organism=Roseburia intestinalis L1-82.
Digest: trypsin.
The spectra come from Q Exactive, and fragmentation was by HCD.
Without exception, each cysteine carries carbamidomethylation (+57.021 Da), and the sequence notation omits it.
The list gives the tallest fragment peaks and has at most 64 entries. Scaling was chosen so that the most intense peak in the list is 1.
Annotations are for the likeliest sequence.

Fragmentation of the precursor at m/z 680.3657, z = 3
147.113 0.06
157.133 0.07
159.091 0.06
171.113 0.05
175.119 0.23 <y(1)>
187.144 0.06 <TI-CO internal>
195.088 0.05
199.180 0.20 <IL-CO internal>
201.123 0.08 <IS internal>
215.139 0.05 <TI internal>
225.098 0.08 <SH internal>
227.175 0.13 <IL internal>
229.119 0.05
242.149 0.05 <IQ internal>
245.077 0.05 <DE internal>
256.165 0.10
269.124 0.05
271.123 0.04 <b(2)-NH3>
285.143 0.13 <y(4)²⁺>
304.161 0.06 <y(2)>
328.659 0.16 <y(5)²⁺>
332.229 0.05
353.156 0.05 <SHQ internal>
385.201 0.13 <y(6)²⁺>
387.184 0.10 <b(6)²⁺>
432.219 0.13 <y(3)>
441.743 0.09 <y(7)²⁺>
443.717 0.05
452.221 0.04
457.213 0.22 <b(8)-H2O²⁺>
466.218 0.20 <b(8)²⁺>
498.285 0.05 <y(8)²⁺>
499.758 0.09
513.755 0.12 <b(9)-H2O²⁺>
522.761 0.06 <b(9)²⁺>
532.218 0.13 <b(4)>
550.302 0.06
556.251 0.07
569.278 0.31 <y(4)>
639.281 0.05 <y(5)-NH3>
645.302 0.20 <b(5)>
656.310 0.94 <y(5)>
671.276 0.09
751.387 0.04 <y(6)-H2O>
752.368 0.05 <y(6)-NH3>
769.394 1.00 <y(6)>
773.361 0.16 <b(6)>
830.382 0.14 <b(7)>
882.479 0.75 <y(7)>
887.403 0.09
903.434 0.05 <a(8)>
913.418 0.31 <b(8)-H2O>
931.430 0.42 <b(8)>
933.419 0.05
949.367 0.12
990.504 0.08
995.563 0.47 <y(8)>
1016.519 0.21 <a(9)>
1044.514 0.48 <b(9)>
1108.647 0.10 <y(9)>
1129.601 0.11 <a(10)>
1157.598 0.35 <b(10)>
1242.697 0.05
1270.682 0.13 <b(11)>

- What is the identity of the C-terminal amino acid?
  Arginine (R).

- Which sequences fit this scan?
  MRDEIQGTILIISHQER
Estimated confidence: confident